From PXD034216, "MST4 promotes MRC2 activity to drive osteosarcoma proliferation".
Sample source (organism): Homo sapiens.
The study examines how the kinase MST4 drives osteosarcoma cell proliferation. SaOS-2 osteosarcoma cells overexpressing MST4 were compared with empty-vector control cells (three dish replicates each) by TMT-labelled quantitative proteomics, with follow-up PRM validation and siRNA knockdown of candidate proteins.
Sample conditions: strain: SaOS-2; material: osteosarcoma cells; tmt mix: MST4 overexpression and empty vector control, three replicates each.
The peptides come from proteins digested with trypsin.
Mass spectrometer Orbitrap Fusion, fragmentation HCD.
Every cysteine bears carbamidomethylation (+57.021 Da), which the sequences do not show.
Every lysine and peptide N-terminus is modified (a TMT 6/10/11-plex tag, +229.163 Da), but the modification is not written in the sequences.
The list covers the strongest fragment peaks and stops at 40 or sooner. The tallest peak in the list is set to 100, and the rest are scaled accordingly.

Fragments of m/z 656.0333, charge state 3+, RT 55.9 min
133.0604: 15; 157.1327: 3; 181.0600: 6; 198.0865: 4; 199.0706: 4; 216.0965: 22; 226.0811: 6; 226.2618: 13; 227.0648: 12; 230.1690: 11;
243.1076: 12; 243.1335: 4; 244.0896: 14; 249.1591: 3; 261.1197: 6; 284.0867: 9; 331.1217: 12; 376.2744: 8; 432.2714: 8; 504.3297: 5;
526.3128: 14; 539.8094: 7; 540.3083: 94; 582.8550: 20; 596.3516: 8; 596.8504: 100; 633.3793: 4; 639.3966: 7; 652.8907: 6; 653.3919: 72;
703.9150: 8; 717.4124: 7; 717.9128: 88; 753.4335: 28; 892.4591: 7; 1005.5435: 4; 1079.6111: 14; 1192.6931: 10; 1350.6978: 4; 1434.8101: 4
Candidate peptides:
1. KFESEILEAISQN, 0.99
Mods: only the fixed ones | Calculated mass: 1965.0825 Da | Intensity explained: 76% | Source protein: ATP-dependent RNA helicase A (DHX9, Q08211) | Position in protein: 392-404 | Order not shown by the fragments: K1-E3, S4-E5, I10-S11
Explained peaks: y1 = 133.0604; internal SQ-H2O = 198.0865; internal SQ = 216.0965; intact tag = 230.1690; y2-H2O = 243.1076; internal EI = 243.1335; y2-NH3 = 244.0896; y2 = 261.1197; y3-NH3 = 331.1217; b3++ = 432.2714; b5++ = 540.3083; b6++ = 596.8504; b7++ = 653.3919; b8++ = 717.9128; b9++ = 753.4335; b5 = 1079.6111; b6 = 1192.6931; b8 = 1434.8101